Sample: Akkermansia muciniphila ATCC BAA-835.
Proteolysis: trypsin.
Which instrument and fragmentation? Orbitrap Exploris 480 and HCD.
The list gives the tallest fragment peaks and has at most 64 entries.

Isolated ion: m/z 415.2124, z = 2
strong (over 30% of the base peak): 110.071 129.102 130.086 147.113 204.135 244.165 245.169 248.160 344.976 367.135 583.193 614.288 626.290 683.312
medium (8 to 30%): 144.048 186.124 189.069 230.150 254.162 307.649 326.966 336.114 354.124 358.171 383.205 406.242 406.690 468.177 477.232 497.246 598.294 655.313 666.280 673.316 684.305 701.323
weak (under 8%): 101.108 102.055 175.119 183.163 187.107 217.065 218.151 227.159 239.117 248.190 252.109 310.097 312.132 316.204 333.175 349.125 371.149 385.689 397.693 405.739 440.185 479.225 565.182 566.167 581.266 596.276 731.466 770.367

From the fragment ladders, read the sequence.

Precursor m/z 415.2124 at 2+ works out to 828.410 Da neutral mass.

y series (read from the C-terminus; start 19.018, water plus a proton):
y1 147.113: +128.095 = K
y2 204.135: +57.022 = G
y3 333.175: +129.040 = E
y 673.316: +340.141 = a gap of unknown composition
From the last y ion up to MH+: 156.10 = R

Starting from a proton (1.007), the b series reads from the N-terminus:
b2 254.162: +253.155 = possibly P + R
b3 383.205: +129.043 = E
b4 497.246: +114.041 = N
b5 626.290: +129.044 = E
b6 683.312: +57.022 = G
From the final b ion to the full peptide (MH+, water subtracted): 128.09 = K

Given the precursor mass, the b ion at 254.162 and the y ion at 673.316 break bonds that are 97.05 apart: P

The peptide comes out as RPENEGK, calculated mass 828.409 Da.

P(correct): 0.99
Peak identities:
  129.102 y1-H2O
  626.290 b5
  683.312 b6
  147.113 y1
  204.135 y2
  130.086 y1-NH3
  598.294 a5
  497.246 b4
  186.124 y2-H2O
  673.316 y6
  254.162 b2
  383.205 b3
  655.313 a6
  666.280 b6-NH3
  187.107 y2-NH3
  102.055 imm E
  101.108 imm K
  333.175 y3